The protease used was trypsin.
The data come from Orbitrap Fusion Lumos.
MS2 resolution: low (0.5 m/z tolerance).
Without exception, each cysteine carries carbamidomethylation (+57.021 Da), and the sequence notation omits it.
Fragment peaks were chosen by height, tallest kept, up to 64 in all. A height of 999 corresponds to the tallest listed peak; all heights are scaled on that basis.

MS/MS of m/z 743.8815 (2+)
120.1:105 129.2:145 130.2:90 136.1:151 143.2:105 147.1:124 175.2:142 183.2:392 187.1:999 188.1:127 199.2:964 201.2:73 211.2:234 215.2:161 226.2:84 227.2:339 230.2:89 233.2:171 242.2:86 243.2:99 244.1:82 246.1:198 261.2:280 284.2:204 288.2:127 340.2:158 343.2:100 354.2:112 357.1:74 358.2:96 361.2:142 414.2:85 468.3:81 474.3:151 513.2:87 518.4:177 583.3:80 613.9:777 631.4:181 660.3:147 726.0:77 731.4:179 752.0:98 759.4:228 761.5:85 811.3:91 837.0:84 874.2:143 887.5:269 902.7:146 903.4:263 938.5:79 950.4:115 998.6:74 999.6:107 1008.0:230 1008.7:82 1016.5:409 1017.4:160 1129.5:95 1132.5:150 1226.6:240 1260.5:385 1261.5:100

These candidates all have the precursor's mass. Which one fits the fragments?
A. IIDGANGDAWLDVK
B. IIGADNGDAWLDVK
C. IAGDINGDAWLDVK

B. Matched ions (b and y): 10 for A, 12 for B and 10 for C.

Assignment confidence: very strong
Peak identities:
a2 199.2
y12 1260.5
b2 227.2
y8 903.4
b3 284.2
y2 246.1
y6 731.4
y9 1017.4
y4 474.3
y10 1132.5
y5 660.3
y3 361.2
y1 147.1
y3-H2O 343.2
y12 iso1 1261.5